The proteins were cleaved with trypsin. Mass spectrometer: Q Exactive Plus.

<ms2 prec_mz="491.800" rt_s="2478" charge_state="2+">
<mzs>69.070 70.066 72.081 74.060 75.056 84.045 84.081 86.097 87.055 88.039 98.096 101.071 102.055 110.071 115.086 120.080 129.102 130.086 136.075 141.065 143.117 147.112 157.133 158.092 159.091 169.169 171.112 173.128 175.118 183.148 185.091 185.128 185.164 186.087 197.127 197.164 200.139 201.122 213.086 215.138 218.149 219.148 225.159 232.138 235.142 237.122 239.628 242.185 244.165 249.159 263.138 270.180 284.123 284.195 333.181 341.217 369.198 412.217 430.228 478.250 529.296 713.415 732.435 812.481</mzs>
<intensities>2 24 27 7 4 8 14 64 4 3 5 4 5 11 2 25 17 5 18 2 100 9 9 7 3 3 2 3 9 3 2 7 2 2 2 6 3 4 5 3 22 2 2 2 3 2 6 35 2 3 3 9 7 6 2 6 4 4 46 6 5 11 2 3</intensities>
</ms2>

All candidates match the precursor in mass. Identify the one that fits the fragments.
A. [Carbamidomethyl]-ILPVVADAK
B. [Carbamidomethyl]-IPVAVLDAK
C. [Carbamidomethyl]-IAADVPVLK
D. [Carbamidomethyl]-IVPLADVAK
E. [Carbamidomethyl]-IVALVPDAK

Answer: E

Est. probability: 90%
Explained peaks: 70.07 is imm. P, 72.08 is imm. V, 84.08 is imm. K-NH3, 86.10 is imm. L/I, 88.04 is imm. D, 129.10 is y1-H2O, 130.09 is y1-NH3, 143.12 is a1, 147.11 is y1, 157.13 is internal-AL-CO, 171.11 is b1, 185.09 is internal-PD-CO, 185.13 is internal-AL, 197.13 is internal-VP, 200.14 is y2-H2O, 201.12 is y2-NH3, 213.09 is internal-PD, 218.15 is y2, 242.19 is a2, 270.18 is b2, 284.12 is internal-PDA, 284.20 is internal-VAL, 341.22 is b3, 412.22 is y4-H2O, 430.23 is y4, 529.30 is y5, 713.42 is y7, 812.48 is y8